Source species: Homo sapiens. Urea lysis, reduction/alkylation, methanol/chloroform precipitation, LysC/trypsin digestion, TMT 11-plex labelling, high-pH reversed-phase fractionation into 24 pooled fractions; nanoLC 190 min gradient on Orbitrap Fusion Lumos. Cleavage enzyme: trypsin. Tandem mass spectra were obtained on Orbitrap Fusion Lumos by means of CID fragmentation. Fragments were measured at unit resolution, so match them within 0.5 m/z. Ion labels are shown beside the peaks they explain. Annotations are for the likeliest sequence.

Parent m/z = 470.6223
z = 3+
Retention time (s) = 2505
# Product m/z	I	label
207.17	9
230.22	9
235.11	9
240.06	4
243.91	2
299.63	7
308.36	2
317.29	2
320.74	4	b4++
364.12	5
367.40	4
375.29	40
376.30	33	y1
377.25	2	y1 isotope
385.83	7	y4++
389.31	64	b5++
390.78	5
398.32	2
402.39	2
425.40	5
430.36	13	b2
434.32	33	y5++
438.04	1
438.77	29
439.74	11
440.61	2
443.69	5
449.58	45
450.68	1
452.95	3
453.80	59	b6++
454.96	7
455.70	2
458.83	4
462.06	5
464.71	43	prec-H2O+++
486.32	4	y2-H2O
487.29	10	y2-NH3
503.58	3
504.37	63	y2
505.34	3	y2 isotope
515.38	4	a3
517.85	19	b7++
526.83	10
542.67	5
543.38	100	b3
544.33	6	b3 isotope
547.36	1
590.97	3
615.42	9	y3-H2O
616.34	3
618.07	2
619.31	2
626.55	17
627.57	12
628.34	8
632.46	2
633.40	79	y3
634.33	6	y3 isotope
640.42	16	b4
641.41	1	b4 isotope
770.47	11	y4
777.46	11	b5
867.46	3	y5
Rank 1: [+229.1629]-SLLPHEQK[+229.1629]
Chance of being right: 99%
Mods: a TMT 6/10/11-plex tag on the N-terminus and a TMT 6/10/11-plex tag on K8
Molecular formula: C58[13C]8H110N14[15N]2O17
Monoisotopic mass: 1408.8444 Da
Precursor mass error: +0.5 ppm
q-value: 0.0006
Protein: Pre-rRNA-processing protein TSR1 homolog (TSR1, Q2NL82)
Measured neutral mass: 1408.845 Da
Cleavage: one end was not made by the enzyme
Residues whose order the peaks leave open: S1-L2